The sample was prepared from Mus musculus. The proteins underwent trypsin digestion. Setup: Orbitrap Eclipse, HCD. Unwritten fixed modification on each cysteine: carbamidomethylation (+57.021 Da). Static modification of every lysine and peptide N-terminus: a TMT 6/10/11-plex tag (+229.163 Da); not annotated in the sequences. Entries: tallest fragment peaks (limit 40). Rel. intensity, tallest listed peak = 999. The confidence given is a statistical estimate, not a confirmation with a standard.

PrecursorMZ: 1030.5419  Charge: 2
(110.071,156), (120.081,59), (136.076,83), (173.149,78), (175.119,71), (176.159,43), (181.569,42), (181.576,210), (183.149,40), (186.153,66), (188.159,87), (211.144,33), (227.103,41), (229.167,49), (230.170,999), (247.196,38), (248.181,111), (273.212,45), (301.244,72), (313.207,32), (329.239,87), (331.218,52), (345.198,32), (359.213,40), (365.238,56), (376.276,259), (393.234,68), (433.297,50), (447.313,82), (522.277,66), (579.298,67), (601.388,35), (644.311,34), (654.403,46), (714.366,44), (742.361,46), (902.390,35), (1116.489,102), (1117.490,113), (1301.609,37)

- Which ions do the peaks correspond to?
  376.28: y1 +K, 447.31: y2 +A, 393.23: b1 +Y, 522.28: b2 +E, 579.30: b3 +G, 742.36: b4 +Y, 902.39: b5 +C, 1116.49: b7 +VD, 365.24: a1, 714.37: a4, 136.08: imm. Y, 230.17: whole tag, 1117.49: b7 isotope

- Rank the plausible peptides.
  #1 YEGYCVDLAAEIAK [very strong]

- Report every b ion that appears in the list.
  b1, b2, b3, b4, b5 and b7.

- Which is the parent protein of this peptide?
  Glutamate receptor 2 (Gria2, P23819), residues 442 to 455.